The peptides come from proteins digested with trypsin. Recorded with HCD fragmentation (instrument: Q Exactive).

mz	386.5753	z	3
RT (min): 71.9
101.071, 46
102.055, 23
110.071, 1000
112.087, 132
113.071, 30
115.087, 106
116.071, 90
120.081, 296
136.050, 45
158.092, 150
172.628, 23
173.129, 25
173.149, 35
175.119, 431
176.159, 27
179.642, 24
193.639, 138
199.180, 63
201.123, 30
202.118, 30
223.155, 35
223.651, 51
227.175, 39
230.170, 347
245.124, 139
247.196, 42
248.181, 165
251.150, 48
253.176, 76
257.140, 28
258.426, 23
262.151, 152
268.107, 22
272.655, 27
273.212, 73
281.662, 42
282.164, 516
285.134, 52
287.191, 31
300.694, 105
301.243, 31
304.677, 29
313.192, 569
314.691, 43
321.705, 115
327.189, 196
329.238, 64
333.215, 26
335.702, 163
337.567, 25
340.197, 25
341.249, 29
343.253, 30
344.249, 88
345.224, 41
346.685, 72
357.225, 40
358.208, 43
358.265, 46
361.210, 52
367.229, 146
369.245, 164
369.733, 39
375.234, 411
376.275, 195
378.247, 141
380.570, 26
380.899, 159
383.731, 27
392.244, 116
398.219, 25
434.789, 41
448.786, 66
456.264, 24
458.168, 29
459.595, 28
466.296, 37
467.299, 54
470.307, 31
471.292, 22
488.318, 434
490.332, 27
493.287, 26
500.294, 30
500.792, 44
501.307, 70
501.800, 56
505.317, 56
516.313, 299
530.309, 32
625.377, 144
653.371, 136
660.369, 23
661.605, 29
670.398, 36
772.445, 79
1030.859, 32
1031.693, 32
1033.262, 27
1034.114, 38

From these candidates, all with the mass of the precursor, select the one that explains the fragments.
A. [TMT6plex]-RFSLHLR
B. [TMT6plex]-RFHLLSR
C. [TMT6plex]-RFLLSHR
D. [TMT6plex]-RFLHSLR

Best fit: B

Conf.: 0.99
Peak identities:
mz,ion
110.071,immonium H
112.087,immonium R-17
120.081,immonium F
158.092,y1-17
173.129,int. LS-28
175.119,y1
193.639,b1^2
199.180,int. LL-28
201.123,int. LS
223.155,int. HL-28
227.175,int. LL
230.170,intact tag
245.124,y2-17
251.150,int. HL
257.140,int. FH-28
262.151,y2
285.134,int. FH
304.677,y5-17^2
313.192,y5^2
327.189,b3-17^2
335.702,b3^2
357.225,y3-18
358.208,y3-17
375.234,y3
380.570,p-18^3
380.899,p-17^3
383.731,b4-17^2
392.244,b4^2
398.219,int. FHL
448.786,b5^2
470.307,y4-18
471.292,y4-17
488.318,y4
516.313,b2-17
625.377,y5
653.371,b3-17
670.398,b3
772.445,y6